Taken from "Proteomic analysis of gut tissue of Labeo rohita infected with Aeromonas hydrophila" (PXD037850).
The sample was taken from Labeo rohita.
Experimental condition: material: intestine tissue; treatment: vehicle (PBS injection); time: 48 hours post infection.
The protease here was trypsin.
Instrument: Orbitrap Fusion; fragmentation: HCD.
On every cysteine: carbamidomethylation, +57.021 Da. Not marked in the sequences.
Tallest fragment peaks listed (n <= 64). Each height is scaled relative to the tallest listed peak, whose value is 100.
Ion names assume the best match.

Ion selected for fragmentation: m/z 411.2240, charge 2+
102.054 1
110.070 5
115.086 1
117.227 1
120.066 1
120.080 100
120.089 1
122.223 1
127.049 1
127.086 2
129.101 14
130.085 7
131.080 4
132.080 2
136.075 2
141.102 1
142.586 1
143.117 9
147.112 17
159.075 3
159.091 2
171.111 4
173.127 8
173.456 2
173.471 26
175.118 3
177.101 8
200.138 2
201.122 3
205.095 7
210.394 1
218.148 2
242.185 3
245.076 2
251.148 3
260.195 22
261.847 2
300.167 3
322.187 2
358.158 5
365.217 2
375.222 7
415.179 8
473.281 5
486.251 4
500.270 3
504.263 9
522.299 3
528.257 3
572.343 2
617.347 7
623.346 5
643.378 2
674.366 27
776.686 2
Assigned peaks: y_1 +K at 147.112 | y_2 +L at 260.195 | y_3 +D at 375.222 | y_4 +E at 504.263 | y_5 +I at 617.347 | y_6 +G at 674.366 | b_2 +FG at 205.095 | y_1-H2O at 129.101 | y_1-NH3 at 130.085 | y_2-H2O at 242.185 | y_4-H2O at 486.251 | b_3-H2O at 300.167 | a_2 at 177.101 | int. GI-CO at 143.117 | int. GI at 171.111 | int. ED at 245.076 | int. IED at 358.158 | int. GIED at 415.179 | immonium E at 102.054 | immonium F at 120.080
Shortlist:
- FGIEDLK - confident
Molecular formula: C38H60N8O12; Precursor mass error: +0.5 ppm; Share of listed intensity explained: 71%; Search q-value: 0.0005; Taxon: Labeo rohita; Precursor neutral mass: 820.433 Da; Stretches of unproven order: none